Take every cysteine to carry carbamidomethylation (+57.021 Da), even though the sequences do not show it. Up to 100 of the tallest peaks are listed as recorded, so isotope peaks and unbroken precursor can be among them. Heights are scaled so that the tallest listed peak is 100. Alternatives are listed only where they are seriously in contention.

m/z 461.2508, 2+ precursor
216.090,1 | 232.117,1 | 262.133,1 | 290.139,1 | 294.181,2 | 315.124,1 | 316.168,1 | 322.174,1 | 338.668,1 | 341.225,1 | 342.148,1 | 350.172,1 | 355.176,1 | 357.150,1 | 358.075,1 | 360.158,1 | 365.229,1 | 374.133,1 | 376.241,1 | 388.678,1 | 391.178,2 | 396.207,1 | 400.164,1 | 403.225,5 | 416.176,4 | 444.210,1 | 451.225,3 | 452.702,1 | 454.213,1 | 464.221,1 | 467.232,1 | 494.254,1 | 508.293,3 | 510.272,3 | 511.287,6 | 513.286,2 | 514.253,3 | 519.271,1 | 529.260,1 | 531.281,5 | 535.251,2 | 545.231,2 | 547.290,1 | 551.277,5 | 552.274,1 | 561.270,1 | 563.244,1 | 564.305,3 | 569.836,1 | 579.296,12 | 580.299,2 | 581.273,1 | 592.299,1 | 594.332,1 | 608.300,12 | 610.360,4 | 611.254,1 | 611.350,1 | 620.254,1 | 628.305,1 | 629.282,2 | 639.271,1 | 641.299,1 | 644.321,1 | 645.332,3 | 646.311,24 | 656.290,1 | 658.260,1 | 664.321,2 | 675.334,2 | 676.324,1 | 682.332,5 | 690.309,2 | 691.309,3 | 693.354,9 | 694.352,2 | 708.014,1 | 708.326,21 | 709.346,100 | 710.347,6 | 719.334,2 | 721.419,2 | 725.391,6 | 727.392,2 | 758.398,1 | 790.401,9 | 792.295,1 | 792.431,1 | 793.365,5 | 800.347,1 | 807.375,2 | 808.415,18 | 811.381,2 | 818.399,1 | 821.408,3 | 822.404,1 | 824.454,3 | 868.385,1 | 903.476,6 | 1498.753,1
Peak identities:
294.181,y2 +FK
494.254,y4 +EA
551.277,y5 +G
608.300,y6 +G
709.346,y7 +T
355.176,y7++
808.415,y8 +V
790.401,y8-H2O
710.347,y7 M+1
Proposed peptide: LVTGGEAFK - 0.99
Monoisotopic mass: 920.4967 Da
Mass error: -10.5 ppm
Cleavages seen: 6 of 8
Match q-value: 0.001
Protein match: aldehyde dehydrogenase (NAD(+)) (PDIGIT_LOCUS9962, A0A9W4UIK8)
Protein positions: 409-417
Measured neutral mass: 920.487 Da
Order taken from the database: E6-A7, F8-K9

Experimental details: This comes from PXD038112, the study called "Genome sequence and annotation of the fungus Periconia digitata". The specimen is from Periconia digitata. Sample details: strain: Y3 (CNCM I-4278); material: mycelium. The sample was digested using trypsin. The mass spectrometer was timsTOF Pro.